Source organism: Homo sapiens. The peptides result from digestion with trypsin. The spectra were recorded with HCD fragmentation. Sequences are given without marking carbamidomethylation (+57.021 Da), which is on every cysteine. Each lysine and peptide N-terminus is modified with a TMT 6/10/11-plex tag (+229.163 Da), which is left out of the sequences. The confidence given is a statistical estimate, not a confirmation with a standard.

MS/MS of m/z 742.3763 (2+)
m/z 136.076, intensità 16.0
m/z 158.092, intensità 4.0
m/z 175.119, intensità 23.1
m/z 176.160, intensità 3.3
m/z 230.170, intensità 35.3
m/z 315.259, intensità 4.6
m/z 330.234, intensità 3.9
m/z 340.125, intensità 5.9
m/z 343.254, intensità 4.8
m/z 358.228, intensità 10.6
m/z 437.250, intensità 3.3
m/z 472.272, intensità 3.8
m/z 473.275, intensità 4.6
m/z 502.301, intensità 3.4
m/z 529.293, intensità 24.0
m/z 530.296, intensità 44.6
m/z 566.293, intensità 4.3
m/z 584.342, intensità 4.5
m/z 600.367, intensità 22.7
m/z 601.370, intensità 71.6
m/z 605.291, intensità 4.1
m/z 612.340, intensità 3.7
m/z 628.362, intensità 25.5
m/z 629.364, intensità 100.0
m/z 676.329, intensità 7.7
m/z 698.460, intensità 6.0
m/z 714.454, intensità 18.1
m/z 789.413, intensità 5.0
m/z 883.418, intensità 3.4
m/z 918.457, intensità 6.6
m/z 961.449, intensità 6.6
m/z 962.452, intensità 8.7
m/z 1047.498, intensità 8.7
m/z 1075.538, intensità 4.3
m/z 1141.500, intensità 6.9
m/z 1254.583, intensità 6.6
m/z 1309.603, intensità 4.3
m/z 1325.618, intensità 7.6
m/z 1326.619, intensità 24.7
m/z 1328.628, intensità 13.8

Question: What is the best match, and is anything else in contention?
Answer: SQCALEEYVR, probability 0.99

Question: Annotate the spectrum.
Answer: 175.119 = y1, 437.250 = y3, 566.293 = y4, 605.291 = b3, 676.329 = b4, 789.413 = b5, 918.457 = b6, 1047.498 = b7, 158.092 = y1-NH3, 136.076 = immonium Y, 230.170 = cleaved tag

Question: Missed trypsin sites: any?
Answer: Missed sites: 0.

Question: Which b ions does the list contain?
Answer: b3, b4, b5, b6 and b7.

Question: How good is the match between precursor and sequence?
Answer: The calculated m/z comes out at 742.3743, for an error of +2.7 ppm.

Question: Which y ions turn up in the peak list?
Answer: y1, y3 and y4.